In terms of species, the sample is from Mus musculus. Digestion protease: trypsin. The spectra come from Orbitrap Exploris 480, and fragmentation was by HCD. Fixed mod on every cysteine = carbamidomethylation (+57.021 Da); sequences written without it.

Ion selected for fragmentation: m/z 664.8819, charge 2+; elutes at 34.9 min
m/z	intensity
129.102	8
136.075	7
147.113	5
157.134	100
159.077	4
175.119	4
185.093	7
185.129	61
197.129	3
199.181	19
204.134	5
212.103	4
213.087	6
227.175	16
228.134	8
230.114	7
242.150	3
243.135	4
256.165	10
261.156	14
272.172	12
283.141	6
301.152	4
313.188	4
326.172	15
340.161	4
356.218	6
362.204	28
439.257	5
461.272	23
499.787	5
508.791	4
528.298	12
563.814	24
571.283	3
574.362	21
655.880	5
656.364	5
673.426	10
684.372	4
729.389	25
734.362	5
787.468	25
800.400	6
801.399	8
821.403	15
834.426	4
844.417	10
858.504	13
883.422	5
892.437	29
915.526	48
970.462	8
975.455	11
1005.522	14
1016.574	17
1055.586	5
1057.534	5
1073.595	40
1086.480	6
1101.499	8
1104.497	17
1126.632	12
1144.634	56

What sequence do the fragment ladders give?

The precursor's neutral mass is 1327.749 Da, given m/z 664.8819 and charge 2+.

y series read C-terminus first; origin at water plus a proton (19.018):
y1 147.113: +128.095 = K
y2 204.134: +57.021 = G
y3 261.156: +57.022 = G
y4 362.204: +101.048 = T
y5 461.272: +99.068 = V
y6 574.362: +113.090 = L/I
y7 673.426: +99.064 = V
y8 787.468: +114.042 = N
y9 858.504: +71.036 = A
y10 915.526: +57.022 = G
y11 1016.574: +101.048 = T
y12 1073.595: +57.021 = G
y13 1144.634: +71.039 = A
Gap between the last y ion and the whole peptide (MH+): 184.12 = tentatively A + L/I, order unknown

Reading the b ions from the N-terminus, with a proton (1.007) as the start:
b2 185.129: +184.122 = tentatively A + L/I, order unknown
b3 256.165: +71.036 = A
b4 313.188: +57.023 = G

That gives <gap 184.122>AGTGANVLVTGGK; these steps do not settle the rest. L stands for leucine or isoleucine, which have the same mass.

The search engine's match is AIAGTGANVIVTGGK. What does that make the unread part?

184.122 Da is AI, whose residues add up to 184.121.
Peptide mass: 1327.746 Da (calculated).

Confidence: very strong, 99%
Fragment ions:
147.113 → y1
204.134 → y2
261.156 → y3
362.204 → y4
461.272 → y5
574.362 → y6
673.426 → y7
787.468 → y8
858.504 → y9
915.526 → y10
1016.574 → y11
508.791 → y11 2+
1073.595 → y12
1144.634 → y13
185.129 → b2
256.165 → b3
313.188 → b4
129.102 → y1-H2O
499.787 → y11-H2O 2+
1055.586 → y12-H2O
528.298 → y12-H2O 2+
1126.632 → y13-H2O
563.814 → y13-H2O 2+
157.134 → a2
655.880 → prec-H2O 2+
656.364 → prec-NH3 2+
159.077 → internal GT
212.103 → internal AGT-H2O
230.114 → internal AGT
242.150 → internal IAG